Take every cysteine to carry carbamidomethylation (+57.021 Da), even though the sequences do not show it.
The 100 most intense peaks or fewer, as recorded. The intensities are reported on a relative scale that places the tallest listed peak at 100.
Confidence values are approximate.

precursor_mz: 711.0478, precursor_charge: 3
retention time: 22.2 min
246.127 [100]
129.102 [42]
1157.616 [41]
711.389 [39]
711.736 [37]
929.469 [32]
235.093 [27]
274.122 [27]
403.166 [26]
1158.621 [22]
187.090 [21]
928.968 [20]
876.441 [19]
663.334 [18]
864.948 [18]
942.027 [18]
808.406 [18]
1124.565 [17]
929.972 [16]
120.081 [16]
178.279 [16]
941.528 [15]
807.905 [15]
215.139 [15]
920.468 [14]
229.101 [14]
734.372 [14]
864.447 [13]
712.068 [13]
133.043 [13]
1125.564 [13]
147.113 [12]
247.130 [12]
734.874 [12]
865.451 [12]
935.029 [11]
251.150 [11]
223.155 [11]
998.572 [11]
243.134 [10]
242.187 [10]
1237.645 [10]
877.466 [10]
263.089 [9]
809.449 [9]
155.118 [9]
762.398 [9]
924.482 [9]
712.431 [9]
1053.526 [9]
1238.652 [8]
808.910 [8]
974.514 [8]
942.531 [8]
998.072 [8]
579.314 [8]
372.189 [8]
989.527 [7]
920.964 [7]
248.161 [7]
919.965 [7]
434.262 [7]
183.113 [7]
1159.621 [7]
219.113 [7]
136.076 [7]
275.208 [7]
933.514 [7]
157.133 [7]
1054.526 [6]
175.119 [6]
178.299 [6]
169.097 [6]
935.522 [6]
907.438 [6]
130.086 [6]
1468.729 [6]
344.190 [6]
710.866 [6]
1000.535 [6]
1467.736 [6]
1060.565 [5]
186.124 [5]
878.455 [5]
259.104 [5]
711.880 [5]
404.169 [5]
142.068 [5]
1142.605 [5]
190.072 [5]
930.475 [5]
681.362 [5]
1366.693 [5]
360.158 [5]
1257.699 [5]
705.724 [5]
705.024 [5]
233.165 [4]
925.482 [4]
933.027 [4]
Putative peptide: MMSNGILKVPAINVNDSVTK (very high, 99%)
Formula: C91H159N25O29S2 | Theoretical neutral mass: 2130.1177 Da | Precursor error: +1.8 ppm | Intensity explained: 24% | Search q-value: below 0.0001 | Neutral mass: 2130.122 Da
Peaks accounted for: 129.102 -> y1-H2O; 130.086 -> y1-NH3; 147.113 -> y1; 235.093 -> a2; 248.161 -> y2; 259.104 -> SNG internal; 263.089 -> b2; 372.189 -> SNGI internal; 434.262 -> y4; 579.314 -> y11++; 663.334 -> y6; 762.398 -> y7; 876.441 -> y8; 935.029 -> y18++; 935.522 -> y18++ M+1; 974.514 -> b9; 989.527 -> y9; 1000.535 -> y19++; 1060.565 -> y10; 1142.605 -> b11; 1157.616 -> y11; 1158.621 -> y11 M+1; 1159.621 -> y11 M+2
Probable co-eluting peptide: CLELFTELAEDKENYKK, 3+, precursor 710.69. Ions: 274.122 -> b2; 275.208 -> y2; 403.166 -> b3; 681.362 -> y5; 809.449 -> y6; 924.482 -> y7; 1053.526 -> y8; 1124.565 -> y9; 1237.645 -> y10; 1366.693 -> y11; 1467.736 -> y12

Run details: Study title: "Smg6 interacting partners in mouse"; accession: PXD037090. Taxon: Mus musculus. Sample conditions: material: chromatoid body from testis; genotype: Smg6 germ-cell conditional knockout (Ngn3-Cre); extract: DDX4 immunoprecipitation (chromatoid body isolation). Digestion of the proteins employed trypsin. Precursors were fragmented using HCD; instrument: LTQ Orbitrap Elite.